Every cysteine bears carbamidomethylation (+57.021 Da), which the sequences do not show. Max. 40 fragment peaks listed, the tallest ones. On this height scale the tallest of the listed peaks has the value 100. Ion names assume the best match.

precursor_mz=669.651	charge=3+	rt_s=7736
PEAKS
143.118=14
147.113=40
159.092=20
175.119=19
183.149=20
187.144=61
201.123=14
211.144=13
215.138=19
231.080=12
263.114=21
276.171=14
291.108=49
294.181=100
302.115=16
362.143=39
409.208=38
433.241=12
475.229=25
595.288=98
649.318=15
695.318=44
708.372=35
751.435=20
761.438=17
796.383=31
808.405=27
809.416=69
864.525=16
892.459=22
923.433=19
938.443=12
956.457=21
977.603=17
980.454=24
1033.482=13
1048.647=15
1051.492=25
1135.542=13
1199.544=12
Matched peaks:
147.11  y1 +K
294.18  y2 +F
409.21  y3 +D
595.29  y4 +W
708.37  y5 +I
809.42  y6 +T
956.46  y7 +M(ox)
1199.54  y10 +DGA
276.17  b2 +KF
695.32  b6
808.41  b7 +I
923.43  b8 +D
980.45  b9 +G
1051.49  b10 +A
892.46  y7-CH4SO
938.44  y7-H2O
1135.54  y10-CH4SO
1033.48  b10-H2O
187.14  int. TI-CO
215.14  int. TI
302.12  int. WD
159.09  imm W
ID: KFCTTGIDGAM(ox)TIWDFK
How sure: 99%
Close rivals: -
PTMs: oxidation on M11; Elemental formula: C90H135N21O27S2; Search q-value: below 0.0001; Protein: Actin-related protein 2/3 complex subunit 1A (Arpc1a, Q9R0Q6); Position in protein: 342-358; Neutral mass: 2005.931 Da; Residues the ladder does not order: K1-F2, C3-G6

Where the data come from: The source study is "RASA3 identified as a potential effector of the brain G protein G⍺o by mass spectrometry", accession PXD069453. Sample: Mus musculus. Sample conditions: material: whole brain lysate immunoprecipitate; treatment: control IgG IP; extract: gel plug in-gel tryptic digest. Protein digestion was performed with trypsin. MS instrument: Q Exactive Plus.